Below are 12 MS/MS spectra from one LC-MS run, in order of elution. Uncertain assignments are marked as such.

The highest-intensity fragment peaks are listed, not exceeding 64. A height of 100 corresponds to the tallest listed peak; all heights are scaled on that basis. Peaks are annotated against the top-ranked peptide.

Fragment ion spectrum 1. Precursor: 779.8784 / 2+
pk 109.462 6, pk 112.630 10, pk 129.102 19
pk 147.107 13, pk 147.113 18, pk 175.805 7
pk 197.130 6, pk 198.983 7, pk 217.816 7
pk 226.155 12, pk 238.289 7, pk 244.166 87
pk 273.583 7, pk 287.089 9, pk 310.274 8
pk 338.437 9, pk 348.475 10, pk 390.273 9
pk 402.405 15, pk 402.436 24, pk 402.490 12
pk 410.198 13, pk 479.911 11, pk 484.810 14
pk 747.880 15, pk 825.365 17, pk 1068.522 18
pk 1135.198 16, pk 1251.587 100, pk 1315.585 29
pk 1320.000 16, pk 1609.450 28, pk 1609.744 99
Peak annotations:
129.102	y1-H2O
147.113	y1
226.155	y2-H2O
244.166	y2
747.880	prec-CH4SO²⁺
1068.522	y9
1251.587	b11-CH4SO
1315.585	b11
Peptide matches:
  KM[+15.9949]SQPQRPAC[+57.0215]DPK - 90%
PTMs: oxidation on M2 and carbamidomethylation on C10
Bond coverage: 3 of 12
Neutral mass: 1557.742 Da

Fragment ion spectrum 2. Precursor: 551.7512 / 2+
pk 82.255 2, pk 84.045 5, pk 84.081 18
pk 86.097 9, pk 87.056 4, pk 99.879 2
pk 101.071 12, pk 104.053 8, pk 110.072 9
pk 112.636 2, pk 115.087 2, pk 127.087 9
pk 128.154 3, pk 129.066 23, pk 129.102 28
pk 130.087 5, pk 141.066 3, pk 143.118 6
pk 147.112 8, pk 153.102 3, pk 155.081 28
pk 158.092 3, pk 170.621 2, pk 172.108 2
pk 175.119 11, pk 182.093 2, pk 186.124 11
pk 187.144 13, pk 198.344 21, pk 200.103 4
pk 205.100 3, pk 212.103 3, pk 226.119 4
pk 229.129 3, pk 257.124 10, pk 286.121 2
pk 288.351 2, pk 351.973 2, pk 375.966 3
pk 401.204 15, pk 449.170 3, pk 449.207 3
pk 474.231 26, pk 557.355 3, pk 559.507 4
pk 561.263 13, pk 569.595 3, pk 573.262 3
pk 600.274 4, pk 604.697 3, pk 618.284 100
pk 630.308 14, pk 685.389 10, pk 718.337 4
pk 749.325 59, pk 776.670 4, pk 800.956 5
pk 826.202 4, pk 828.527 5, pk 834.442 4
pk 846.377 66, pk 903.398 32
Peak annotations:
84.045	imm. E-H2O
101.071	a2
104.053	imm. M
127.087	GP-CO internal
129.066	b2
155.081	GP internal
158.092	y1-NH3
172.108	a3
175.119	y1
182.093	b3-H2O
200.103	b3
226.119	AGP internal
229.129	a4
257.124	b4
286.121	GPM internal
474.231	y4
561.263	y5
600.274	y6-H2O
618.284	y6
749.325	y7
846.377	y8
903.398	y9
Peptide matches:
  GAAGPMGSP[+15.9949]GER - 99%
PTMs: oxidation on P9
Bond coverage: 8 of 11
Protein: Putative collagen alpha-1(V) chain (A0A3Q0KKN8)
Species: Schistosoma mansoni
Neutral mass: 1101.488 Da

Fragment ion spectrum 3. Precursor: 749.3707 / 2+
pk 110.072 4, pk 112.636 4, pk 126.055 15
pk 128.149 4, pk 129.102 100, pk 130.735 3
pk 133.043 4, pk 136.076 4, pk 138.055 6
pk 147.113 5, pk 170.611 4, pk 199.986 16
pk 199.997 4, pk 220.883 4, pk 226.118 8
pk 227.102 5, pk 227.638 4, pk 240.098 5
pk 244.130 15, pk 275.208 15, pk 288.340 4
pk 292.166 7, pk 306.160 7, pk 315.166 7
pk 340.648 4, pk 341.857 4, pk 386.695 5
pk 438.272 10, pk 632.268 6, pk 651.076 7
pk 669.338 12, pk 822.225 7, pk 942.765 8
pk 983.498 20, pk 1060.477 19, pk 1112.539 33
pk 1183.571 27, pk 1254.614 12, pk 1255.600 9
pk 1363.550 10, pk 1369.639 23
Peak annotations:
129.102	y1-H2O
133.043	imm. C(cam)
136.076	imm. Y
147.113	y1
226.118	b2-H2O
227.102	b2-NH3
244.130	b2
275.208	y2
292.166	YK internal
315.166	b3
438.272	y3
669.338	y5
983.498	y8
1060.477	b10
1112.539	y9
1183.571	y10
1254.614	y11
1369.639	y12
Peptide matches:
  KDAAENSLC[+57.0215]AYKK - 99%
PTMs: carbamidomethylation on C9
Bond coverage: 9 of 12
Protein: 14-3-3 epsilon 2 (Q95W36)
Species: Schistosoma mansoni
Neutral mass: 1496.727 Da

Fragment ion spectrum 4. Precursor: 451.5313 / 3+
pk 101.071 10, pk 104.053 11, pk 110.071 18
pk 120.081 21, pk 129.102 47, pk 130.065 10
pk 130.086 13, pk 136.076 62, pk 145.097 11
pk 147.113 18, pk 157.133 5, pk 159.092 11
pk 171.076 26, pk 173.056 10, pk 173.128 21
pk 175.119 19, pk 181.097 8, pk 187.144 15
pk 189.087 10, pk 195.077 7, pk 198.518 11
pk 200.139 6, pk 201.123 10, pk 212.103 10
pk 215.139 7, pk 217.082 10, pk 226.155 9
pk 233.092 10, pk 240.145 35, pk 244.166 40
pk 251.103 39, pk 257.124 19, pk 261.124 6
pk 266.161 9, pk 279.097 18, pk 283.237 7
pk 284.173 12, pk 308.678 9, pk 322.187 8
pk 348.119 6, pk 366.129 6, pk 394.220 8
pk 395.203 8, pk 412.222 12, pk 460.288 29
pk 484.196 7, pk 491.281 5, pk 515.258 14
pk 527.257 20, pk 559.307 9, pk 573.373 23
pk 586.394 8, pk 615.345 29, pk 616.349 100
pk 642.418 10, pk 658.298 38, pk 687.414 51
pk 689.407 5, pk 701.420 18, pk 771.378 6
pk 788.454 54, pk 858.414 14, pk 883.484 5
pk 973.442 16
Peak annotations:
101.071	imm. Q
104.053	imm. M
110.071	imm. H
129.102	y1-H2O
130.086	y1-NH3
136.076	imm. Y
147.113	y1
189.087	a2
217.082	b2
266.161	y2-H2O
284.173	y2
348.119	YDS-H2O internal
366.129	YDS internal
394.220	y3-H2O
395.203	y3-NH3
527.257	y4
658.298	y5
771.378	y6
858.414	y7
973.442	y8
Peptide matches:
  TDYDSLMDQHK - 99%
PTMs: none
Bond coverage: 8 of 10
Protein: LTD domain-containing protein (A0A5K4FB57)
Species: Schistosoma mansoni
Neutral mass: 1351.572 Da

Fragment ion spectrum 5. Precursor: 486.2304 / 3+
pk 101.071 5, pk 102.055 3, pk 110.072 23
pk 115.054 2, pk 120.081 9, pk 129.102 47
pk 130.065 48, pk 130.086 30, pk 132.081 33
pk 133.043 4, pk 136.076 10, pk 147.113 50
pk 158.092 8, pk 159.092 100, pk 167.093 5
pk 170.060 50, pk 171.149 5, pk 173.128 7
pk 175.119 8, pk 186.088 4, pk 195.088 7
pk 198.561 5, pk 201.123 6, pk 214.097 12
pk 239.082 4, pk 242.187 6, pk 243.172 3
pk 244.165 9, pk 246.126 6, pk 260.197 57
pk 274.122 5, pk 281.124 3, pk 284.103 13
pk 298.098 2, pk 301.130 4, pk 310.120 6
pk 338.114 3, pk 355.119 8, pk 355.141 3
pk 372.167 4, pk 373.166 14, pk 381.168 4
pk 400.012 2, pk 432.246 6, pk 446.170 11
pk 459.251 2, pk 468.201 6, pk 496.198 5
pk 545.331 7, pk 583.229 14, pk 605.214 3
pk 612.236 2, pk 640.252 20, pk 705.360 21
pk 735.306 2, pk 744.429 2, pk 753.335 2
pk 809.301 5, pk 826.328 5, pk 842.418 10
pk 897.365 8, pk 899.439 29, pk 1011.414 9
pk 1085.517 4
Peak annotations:
110.072	imm. H
129.102	y1-H2O
130.086	y1-NH3
133.043	imm. C(cam)
147.113	y1
158.092	NA-CO internal
159.092	imm. W
167.093	GH-CO internal
186.088	NA internal
195.088	GH internal
242.187	y2-H2O
243.172	y2-NH3
246.126	C[+57.0215]I-CO internal
260.197	y2
274.122	C[+57.0215]I internal
284.103	b2-NH3
298.098	HC[+57.0215] internal
301.130	b2
355.119	GHC[+57.0215] internal
355.141	b3-NH3
372.167	b3
381.168	WGH internal
432.246	y4
446.170	C[+57.0215]IGD internal
468.201	GHC[+57.0215]I internal
545.331	y5
705.360	y6
735.306	b6-NH3
842.418	y7
899.439	y8
1085.517	y9
Peptide matches:
  WNAWGHC[+57.0215]IGDIK - 99%
PTMs: carbamidomethylation on C7
Bond coverage: 9 of 11
Neutral mass: 1455.669 Da

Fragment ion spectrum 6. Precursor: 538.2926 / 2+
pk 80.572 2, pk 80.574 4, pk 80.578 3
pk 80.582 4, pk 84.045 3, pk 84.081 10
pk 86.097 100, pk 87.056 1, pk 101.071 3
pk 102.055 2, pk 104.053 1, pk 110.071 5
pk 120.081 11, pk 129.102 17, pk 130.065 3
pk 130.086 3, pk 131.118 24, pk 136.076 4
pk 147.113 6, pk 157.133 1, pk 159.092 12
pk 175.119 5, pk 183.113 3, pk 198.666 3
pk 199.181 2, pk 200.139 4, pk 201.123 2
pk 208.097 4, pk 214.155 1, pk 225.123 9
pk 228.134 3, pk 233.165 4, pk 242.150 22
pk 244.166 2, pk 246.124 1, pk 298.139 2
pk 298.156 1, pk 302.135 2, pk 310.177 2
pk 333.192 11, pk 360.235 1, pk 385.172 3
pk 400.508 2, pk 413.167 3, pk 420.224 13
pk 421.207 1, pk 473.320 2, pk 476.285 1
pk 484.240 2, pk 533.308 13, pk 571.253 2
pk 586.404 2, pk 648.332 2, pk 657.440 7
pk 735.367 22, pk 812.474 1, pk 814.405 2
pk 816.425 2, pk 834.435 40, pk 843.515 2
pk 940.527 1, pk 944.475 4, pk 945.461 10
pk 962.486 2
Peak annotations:
84.045	imm. Q-NH3
84.081	imm. K-NH3
86.097	imm. L/I
101.071	imm. Q
129.102	y1-H2O
130.086	y1-NH3
147.113	y1
159.092	imm. W
183.113	LS-H2O internal
200.139	QV-CO internal
201.123	LS internal
214.155	a2
225.123	b2-NH3
228.134	QV internal
242.150	b2
302.135	VSD internal
333.192	y2
420.224	y3
533.308	y4
648.332	y5
735.367	y6
816.425	y7-H2O
834.435	y7
944.475	y8-H2O
945.461	y8-NH3
962.486	y8
Peptide matches:
  LQVSDLSWK - 99%
PTMs: none
Bond coverage: 8 of 8
Neutral mass: 1074.571 Da

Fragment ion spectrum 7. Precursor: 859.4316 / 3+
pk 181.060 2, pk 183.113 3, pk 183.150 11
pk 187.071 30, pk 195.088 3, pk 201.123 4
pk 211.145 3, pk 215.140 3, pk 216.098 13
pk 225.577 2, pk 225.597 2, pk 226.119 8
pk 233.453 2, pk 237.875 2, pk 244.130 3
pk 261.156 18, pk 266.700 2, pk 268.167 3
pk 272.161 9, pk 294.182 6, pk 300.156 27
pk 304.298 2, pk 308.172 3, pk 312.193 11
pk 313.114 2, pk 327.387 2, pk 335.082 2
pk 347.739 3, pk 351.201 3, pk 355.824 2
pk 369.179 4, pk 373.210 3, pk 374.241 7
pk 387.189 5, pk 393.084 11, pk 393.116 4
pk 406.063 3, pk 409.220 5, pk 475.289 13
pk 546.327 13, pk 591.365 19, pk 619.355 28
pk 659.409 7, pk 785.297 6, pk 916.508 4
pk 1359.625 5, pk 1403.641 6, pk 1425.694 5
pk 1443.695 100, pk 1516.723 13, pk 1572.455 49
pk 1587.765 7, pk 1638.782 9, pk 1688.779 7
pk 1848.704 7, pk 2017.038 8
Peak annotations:
183.113	IS-H2O internal
183.150	PI-CO internal
187.071	b2
195.088	GH internal
201.123	IS internal
211.145	PI internal
215.140	IT internal
216.098	SQ internal
226.119	QP internal
244.130	y2-NH3
261.156	y2
272.161	a3
294.182	PIT-H2O internal
300.156	b3
308.172	IGH internal
312.193	PIT internal
369.179	b4-H2O
374.241	y3
387.189	b4
409.220	TIGH internal
475.289	y4
546.327	y5
619.355	PITIGH internal
659.409	y6
916.508	y8
1425.694	y13-H2O
1443.695	y13
Peptide matches:
  DAISQPITIGHPEDADEQLATLNK - 90%
PTMs: none
Bond coverage: 10 of 23
Neutral mass: 2575.273 Da

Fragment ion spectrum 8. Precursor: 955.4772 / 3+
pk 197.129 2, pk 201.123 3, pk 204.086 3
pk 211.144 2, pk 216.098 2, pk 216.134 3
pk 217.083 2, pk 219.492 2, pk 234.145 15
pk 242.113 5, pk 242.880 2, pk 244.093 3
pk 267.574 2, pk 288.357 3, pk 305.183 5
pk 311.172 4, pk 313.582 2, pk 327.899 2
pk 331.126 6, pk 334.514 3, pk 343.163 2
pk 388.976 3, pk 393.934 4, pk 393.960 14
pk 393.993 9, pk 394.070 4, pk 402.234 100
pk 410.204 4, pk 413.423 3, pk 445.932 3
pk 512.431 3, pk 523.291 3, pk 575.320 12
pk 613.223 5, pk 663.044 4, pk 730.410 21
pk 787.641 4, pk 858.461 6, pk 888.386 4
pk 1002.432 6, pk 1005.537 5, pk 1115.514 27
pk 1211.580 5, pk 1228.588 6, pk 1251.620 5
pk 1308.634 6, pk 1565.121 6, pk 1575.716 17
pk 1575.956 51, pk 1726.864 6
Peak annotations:
197.129	VP internal
201.123	LS internal
216.098	SQ internal
216.134	y2-H2O
234.145	y2
244.093	QD internal
305.183	y3
331.126	SQD internal
343.163	DNL internal
402.234	y4
410.204	b5-NH3
730.410	y8
858.461	y9
888.386	b9
1002.432	b10
1005.537	y10
1115.514	b11
1211.580	b12-NH3
1228.588	b12
1308.634	y13
Peptide matches:
  LGQGASQMDNLLLSQDSTFQGATVPASK - 90%
PTMs: none
Bond coverage: 11 of 27
Neutral mass: 2863.410 Da

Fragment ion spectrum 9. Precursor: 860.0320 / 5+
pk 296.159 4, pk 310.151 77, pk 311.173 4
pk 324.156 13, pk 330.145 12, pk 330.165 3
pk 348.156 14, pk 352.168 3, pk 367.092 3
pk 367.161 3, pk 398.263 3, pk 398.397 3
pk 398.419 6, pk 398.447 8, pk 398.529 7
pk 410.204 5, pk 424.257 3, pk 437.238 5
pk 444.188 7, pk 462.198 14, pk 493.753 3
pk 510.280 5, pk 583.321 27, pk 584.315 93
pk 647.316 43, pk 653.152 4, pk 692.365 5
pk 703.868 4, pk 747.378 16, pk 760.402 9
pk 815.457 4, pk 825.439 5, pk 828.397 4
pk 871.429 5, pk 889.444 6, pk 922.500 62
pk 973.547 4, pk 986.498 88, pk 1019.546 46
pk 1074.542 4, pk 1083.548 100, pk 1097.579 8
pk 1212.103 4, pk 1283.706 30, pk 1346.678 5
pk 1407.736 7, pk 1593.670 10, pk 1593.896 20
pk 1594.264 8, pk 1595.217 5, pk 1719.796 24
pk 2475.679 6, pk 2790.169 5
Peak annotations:
310.151	b3
324.156	PPE internal
330.145	PYS-H2O internal
330.165	TLD internal
348.156	PYS internal
437.238	PPEL internal
462.198	PYSN internal
493.753	y8²⁺
583.321	y5-CH4SO
647.316	y5
692.365	b7
703.868	b13²⁺
760.402	y6
871.429	y7-H2O
889.444	y7
922.500	y8-CH4SO
986.498	y8
1019.546	y9-CH4SO
1083.548	y9
Peptide matches:
  AHTPATLGLC[+57.0215]LRDPATEKFETLDITPYSNPPELPEVM[+15.9949]R - 60%
  anything else - 40%
Neutral mass: 4295.124 Da

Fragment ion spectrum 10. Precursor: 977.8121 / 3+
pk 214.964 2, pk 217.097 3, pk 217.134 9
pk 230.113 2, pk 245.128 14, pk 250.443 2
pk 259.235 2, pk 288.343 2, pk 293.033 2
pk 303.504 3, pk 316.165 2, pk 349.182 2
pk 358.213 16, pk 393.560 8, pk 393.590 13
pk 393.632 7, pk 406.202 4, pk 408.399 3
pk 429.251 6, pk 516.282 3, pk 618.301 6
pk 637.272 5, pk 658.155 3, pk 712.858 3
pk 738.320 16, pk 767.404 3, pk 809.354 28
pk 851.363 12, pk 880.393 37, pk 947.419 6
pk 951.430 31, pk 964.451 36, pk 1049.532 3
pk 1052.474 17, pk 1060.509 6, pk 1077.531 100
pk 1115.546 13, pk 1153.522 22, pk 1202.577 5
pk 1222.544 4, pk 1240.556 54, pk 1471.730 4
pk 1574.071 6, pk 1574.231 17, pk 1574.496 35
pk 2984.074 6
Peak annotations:
245.128	y2-NH3
349.182	y3
358.213	IPF internal
406.202	y4
429.251	PFLA internal
516.282	PFLAS internal
637.272	y6
738.320	y7
809.354	y8
851.363	b7
880.393	y9
947.419	b8-NH3
951.430	y10
964.451	b8
1049.532	a9
1052.474	y11
1060.509	b9-NH3
1077.531	b9
1153.522	y12
1222.544	y13-H2O
1240.556	y13
Peptide matches:
  IHNEDNQLIPFLASVSTTAAATC[+57.0215]AGSSR - 90%
PTMs: carbamidomethylation on C23
Bond coverage: 13 of 27
Protein: E3 ubiquitin-protein ligase (A0A5K4FDD6)
Species: Schistosoma mansoni
Neutral mass: 2930.414 Da

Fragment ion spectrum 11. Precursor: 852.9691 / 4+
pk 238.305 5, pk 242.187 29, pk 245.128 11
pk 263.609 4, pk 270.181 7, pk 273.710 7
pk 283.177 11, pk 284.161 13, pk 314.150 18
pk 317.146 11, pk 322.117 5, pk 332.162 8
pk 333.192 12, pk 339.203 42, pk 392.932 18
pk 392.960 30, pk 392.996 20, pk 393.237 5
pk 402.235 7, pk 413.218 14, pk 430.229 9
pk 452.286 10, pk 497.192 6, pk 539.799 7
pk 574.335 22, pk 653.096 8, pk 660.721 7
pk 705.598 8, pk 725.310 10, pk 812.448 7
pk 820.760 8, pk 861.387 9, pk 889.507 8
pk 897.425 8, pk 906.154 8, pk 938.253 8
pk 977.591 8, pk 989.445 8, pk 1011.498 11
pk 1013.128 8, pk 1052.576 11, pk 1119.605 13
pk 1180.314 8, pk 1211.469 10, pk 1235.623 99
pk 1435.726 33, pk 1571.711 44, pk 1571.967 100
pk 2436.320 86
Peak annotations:
283.177	PGK internal
284.161	b3-H2O
314.150	PFS-H2O internal
317.146	STQ internal
332.162	PFS internal
333.192	y2
339.203	QLP internal
402.235	a4
430.229	b4
574.335	y5
889.507	y8
1052.576	b10-H2O
1119.605	y10
2436.320	y22
Peptide matches:
  ISTQLPFSVPGKPSRPEIQNITETTIGLAWK - 60%
  anything else - 40%
Neutral mass: 3407.847 Da

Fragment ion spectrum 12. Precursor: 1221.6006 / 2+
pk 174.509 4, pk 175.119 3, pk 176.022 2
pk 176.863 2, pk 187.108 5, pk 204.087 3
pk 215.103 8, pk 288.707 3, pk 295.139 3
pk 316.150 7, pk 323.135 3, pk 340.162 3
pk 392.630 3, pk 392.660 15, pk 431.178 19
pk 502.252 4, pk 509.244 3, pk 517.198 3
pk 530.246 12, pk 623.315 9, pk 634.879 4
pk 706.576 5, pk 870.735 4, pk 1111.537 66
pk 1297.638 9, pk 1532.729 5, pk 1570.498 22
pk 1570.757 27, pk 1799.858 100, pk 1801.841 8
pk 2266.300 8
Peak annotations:
175.119	y1
187.108	a2
215.103	b2
316.150	b3
340.162	PNGA internal
431.178	b4
502.252	a5
530.246	b5
623.315	y5
1111.537	y9
1297.638	y11
1570.757	y14-H2O
1799.858	y16
Peptide matches:
  DVTDVLPNGAYSVPLYDEGVYR - 90%
PTMs: none
Bond coverage: 9 of 21
Protein: Putative carboxypeptidase regulatory region-containing (A0A3Q0KNW9)
Species: Schistosoma mansoni
Neutral mass: 2441.187 Da

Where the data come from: Material from Schistosoma mansoni was analysed. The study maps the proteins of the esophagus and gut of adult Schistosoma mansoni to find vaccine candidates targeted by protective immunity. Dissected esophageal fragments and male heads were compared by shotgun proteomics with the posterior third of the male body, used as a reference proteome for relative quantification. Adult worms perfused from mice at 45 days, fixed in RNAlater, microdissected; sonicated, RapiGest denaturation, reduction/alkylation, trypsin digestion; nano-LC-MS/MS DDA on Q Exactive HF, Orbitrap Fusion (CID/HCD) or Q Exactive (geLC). Conditions of this sample: material: esophageal fragment; time: adult, 45 days after mouse infection. Proteolytic enzyme: trypsin.